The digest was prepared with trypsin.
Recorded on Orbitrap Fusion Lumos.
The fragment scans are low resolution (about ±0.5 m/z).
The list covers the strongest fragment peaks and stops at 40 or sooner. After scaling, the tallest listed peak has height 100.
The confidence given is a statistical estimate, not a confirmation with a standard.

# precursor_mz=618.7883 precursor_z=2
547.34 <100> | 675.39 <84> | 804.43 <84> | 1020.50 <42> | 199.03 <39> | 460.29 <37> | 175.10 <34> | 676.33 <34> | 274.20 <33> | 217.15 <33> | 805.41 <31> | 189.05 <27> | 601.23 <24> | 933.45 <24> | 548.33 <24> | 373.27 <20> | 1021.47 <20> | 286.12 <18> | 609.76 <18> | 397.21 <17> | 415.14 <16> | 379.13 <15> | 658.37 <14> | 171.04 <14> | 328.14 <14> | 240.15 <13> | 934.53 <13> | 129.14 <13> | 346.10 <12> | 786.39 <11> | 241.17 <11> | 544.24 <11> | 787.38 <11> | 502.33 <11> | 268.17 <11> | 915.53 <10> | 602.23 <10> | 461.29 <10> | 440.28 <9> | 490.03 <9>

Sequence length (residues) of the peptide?
The peptide is 10 residues long.

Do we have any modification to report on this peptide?
Yes, the following: acetylation on the N-terminus.

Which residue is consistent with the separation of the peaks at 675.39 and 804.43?
Difference 129.04, in line with glutamate (E) (residue mass 129.04).

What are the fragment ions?
175.10 = y1 +R | 547.34 = y4 +DKE | 675.39 = y5 +K | 804.43 = y6 +E | 1020.50 = y8 +ES | 217.15 = b2 +(ac)-SS | 346.10 = b3 +E | 933.45 = b8 | 286.12 = y2-H2O | 658.37 = y5-NH3 | 786.39 = y6-H2O | 199.03 = b2-H2O | 328.14 = b3-H2O | 415.14 = b4-H2O | 544.24 = b5-H2O | 189.05 = a2 | 609.76 = p-H2O²⁺ | 548.33 = y4+i | 676.33 = y5+i | 934.53 = b8+i | 1021.47 = y8+i

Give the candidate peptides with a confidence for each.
{"(ac)-SSESEKDKER": 0.99}

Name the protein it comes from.
Uncharacterized protein C12orf60 (C12orf60, Q5U649), residues 2 to 11.

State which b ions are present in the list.
b2, b3 and b8.

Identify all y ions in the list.
y1, y4, y5, y6 and y8.